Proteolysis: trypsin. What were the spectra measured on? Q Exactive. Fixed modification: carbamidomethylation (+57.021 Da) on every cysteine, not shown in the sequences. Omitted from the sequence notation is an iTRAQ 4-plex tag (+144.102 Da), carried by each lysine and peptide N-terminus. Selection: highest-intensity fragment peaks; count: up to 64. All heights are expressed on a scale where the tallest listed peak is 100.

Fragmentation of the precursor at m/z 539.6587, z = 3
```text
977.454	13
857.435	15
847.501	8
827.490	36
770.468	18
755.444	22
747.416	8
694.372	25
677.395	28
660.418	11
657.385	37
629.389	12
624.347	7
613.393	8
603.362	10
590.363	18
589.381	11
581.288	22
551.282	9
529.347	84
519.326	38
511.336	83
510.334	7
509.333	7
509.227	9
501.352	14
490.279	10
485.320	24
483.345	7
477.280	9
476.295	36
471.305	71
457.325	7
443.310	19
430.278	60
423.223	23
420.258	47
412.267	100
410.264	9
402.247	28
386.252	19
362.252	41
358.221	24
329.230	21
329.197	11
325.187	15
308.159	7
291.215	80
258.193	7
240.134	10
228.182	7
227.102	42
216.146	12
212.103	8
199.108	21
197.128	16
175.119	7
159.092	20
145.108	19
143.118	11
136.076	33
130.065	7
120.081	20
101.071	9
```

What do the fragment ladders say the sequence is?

The precursor is at m/z 539.6587, its charge is 3+, and its neutral mass is 1615.954 Da.

Here is the y series, read from the C-terminus and starting from water plus a proton (19.018):
y1 291.215: +272.197 = K(+144.10)
y2 420.258: +129.043 = E
y3 519.326: +99.068 = V
y4 590.363: +71.037 = A
y5 677.395: +87.032 = S
y7 847.501: +170.106 = a gap that may be A + V, or G + L/I (this step gives no order)
Delta mass, final y ion to intact peptide (MH+): 769.46 = an unresolved gap

Beginning at a proton (1.007), read the b ions from the N-terminus:
b2 358.221: +357.214 = a gap that may be G + R, or N + V, after taking off the terminal +144.10 (this step gives no order)
b3 471.305: +113.084 = L/I
b4 657.385: +186.080 = W
b5 770.468: +113.083 = L/I
b6 827.490: +57.022 = G

Given the precursor mass, the b ion at 827.490 and the y ion at 677.395 break bonds that are 113.08 apart: L/I

Putting the steps together: [357.214 Da]LWLGLSAVEK. This is not a full sequence. Mass does not tell L from I, so L stands for either.

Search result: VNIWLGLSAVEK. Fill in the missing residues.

357.214 = (+144.10)-VN (calculated 357.213)
Its calculated mass is 1615.954 Da, and the precursor gives 1615.954.

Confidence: 0.99
Marked peaks:
| m/z | ion |
|---|---|
| 145.108 | tag ion |
| 159.092 | imm(W) |
| 291.215 | y1+ |
| 358.221 | b2+ |
| 402.247 | y2-H2O+ |
| 420.258 | y2+ |
| 443.310 | a3+ |
| 471.305 | b3+ |
| 519.326 | y3+ |
| 590.363 | y4+ |
| 629.389 | a4+ |
| 657.385 | b4+ |
| 677.395 | y5+ |
| 770.468 | b5+ |
| 827.490 | b6+ |
| 847.501 | y7+ |